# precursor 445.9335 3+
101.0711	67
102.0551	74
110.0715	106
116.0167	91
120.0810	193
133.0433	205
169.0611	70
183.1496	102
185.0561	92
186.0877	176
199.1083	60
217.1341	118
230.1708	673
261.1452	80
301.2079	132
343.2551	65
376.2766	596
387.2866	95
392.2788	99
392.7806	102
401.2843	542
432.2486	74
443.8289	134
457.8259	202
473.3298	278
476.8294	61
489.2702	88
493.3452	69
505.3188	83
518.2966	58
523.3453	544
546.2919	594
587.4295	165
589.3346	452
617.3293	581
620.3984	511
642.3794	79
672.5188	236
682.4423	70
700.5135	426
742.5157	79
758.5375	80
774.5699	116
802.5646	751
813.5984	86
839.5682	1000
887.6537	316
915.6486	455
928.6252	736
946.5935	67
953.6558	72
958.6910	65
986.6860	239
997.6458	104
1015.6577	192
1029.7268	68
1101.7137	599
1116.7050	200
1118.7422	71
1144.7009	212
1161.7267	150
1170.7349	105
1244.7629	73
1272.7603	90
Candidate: [TMT6plex]-AMGGAVPFK[TMT6plex]
Conf.: very strong
Elemental formula: C56[13C]8H104N12[15N]2O14S
Matched intensity: 33%
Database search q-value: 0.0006
From protein: Phosphoserine phosphatase (PSPH, P78330)
Protein positions: 51-59
Species: Homo sapiens
Observed mass: 1334.779 Da
Order not fixed by the main ion series: none
Fragment matches:
mz,ion
120.0810,Imm-F
186.0877,int. GGA
230.1708,intact tag
301.2079,b1
376.2766,y1
432.2486,b2
489.2702,b3
518.2966,y8(2+)
523.3453,y2
546.2919,b4
589.3346,a5
617.3293,b5
620.3984,y3

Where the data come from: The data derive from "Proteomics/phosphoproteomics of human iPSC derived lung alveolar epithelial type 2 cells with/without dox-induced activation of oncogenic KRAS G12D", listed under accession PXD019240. The sample was taken from Homo sapiens. Experimental condition: strain: iPSC line with NKX2-1 GFP and SFTPC tdTomato reporters; material: iPSC-derived alveolar epithelial type 2 cells; genotype: doxycycline-inducible KRAS G12D in AAVS1; extract: whole proteome; tmt mix: doxycycline vs vehicle. Proteolytic enzyme: trypsin. Run on Q Exactive HF-X. Fragment m/z values are singly charged equivalents where a charge could be assigned, and as recorded otherwise.